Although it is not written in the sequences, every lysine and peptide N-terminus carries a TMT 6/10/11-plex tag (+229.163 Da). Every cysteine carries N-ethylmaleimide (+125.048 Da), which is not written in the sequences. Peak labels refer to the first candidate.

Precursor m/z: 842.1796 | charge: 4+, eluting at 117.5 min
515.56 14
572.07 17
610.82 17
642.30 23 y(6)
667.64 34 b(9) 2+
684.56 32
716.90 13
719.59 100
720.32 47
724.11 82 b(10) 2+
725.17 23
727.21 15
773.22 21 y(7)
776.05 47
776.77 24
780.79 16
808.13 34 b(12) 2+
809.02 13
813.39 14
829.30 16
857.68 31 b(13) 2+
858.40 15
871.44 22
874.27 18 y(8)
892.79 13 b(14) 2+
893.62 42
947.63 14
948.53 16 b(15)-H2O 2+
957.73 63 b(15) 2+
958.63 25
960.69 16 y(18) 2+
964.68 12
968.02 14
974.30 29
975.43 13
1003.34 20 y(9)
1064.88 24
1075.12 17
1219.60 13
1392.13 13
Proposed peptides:
  FRLNFLSPELPAVAEFSTNETMGHSADR (90%)
PTMs: only the fixed ones
Precursor mass error: +5.3 ppm
Explained intensity: 36%
Backbone bonds with an ion: 10 of 27
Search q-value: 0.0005
Taxon: Mus musculus

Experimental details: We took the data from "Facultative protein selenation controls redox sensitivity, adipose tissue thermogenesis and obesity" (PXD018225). The sample was obtained from Mus musculus. enzyme=trypsin. Instrument = LTQ Orbitrap Velos; fragmentation = CID. MS2 resolution: low (0.5 m/z tolerance).